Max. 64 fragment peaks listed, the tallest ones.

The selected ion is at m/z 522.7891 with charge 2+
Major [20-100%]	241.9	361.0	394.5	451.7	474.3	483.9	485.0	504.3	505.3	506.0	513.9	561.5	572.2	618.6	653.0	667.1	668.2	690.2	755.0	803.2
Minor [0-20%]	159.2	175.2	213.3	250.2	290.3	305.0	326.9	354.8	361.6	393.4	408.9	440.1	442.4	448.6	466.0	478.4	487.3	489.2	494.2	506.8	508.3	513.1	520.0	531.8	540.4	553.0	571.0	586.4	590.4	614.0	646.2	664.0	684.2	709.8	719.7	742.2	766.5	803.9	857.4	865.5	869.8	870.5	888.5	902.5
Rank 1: AAVLESIADR
Estimated probability: 0.99
Mods: none | Monoisotopic mass: 1043.5611 Da | Error: +2.4 ppm | Intensity explained: 34% | Bond coverage: 8 of 9 | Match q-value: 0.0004 | Protein match: RNA-binding protein KhpB (khpB, A0A2T5IIM1) | Stretches of unproven order: D9-R10
Peak annotations:
803.2: y7
690.2: y6
483.9: b5
451.7: y8++
513.9: precursor-H2O++
755.0: b8
241.9: b3
361.0: y3
354.8: b4
487.3: y9++
571.0: b6
684.2: b7
553.0: b6-H2O

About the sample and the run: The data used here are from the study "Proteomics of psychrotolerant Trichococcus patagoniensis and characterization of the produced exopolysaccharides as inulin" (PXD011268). The origin of the sample is Trichococcus patagoniensis. Cleaved with trypsin. For these measurements the instrument was LTQ Orbitrap and fragmentation was done by CID. Fragment m/z values are accurate only to about 0.5.